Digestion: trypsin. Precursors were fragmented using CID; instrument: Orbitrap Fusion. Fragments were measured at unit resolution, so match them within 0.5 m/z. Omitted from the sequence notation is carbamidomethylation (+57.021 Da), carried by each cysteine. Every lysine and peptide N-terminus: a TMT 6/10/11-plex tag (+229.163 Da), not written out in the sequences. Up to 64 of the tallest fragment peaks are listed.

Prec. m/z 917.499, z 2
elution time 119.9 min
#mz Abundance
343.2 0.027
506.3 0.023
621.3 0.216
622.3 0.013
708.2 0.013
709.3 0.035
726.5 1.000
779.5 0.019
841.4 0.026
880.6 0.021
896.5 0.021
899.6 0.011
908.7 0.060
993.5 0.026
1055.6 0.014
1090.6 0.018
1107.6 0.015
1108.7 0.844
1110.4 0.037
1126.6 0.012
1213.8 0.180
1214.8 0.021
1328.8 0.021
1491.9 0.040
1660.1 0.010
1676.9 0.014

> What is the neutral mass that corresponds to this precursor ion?
1832.983 Da; that is (m/z − 1.00728) times 2.

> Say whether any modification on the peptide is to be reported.
No, none to report.

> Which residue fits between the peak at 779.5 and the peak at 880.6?
It works out to 101.1, which fits threonine (T) (residue mass 101.0).

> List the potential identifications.
  IYDGTTIDPNNLIR	very strong, 99%

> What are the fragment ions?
{"726.5": "y6+", "841.4": "y7+", "1213.8": "y11+", "1328.8": "y12+", "1491.9": "y13+", "343.2": "b1+", "506.3": "b2+", "621.3": "b3+", "779.5": "b5+", "880.6": "b6+", "993.5": "b7+", "1108.7": "b8+", "1660.1": "b13+", "709.3": "y6-NH3+", "1090.6": "b8-H2O+", "908.7": "precursor-H2O++", "622.3": "b3+ isotope", "1214.8": "y11+ isotope"}

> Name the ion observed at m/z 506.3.
The ion observed at m/z 506.3 is b2+. It represents the first 2 residues (IY), charge 1+.

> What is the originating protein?
Uncharacterized protein (PAPYR_8391, A0ABQ8UEX9), residues 873 to 886.

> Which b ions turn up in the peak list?
b1, b2, b3, b5, b6, b7, b8 and b13.

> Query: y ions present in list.
y6, y7, y11, y12 and y13.